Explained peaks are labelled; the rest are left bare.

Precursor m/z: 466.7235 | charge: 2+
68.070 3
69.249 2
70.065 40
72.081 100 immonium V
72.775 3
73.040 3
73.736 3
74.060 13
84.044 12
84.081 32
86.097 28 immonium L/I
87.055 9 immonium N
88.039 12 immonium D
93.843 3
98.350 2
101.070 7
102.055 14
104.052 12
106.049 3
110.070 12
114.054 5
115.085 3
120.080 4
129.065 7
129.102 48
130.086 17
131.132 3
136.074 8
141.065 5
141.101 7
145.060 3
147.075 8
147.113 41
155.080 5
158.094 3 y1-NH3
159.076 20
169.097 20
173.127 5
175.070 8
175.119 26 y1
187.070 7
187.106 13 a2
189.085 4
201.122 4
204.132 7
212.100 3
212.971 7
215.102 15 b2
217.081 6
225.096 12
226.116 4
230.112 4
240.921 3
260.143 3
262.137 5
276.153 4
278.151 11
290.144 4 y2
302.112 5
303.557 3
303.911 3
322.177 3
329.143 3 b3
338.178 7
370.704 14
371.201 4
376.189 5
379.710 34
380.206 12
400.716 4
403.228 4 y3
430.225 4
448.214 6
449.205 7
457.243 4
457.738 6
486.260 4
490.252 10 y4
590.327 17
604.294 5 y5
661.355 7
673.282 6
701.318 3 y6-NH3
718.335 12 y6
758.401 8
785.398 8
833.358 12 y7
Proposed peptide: VDNNSLDR (99%)
Calculated monoisotopic mass: 931.4359 Da; Error: -3.7 ppm; Backbone bonds with an ion: 7 of 7; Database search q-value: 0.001; Protein's organism: Bos taurus; Order taken from the database: none

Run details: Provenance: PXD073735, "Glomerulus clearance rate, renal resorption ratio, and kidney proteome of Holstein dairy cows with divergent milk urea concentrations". Organism: Bos taurus. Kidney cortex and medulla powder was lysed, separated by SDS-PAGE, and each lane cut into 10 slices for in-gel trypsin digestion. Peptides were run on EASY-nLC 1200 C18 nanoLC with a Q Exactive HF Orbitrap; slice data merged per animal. Recorded for this sample: strain: German Holstein; material: kidney cortex and medulla; medium: total mixed ration, 15% crude protein. Enzyme: trypsin. The data come from Q Exactive HF.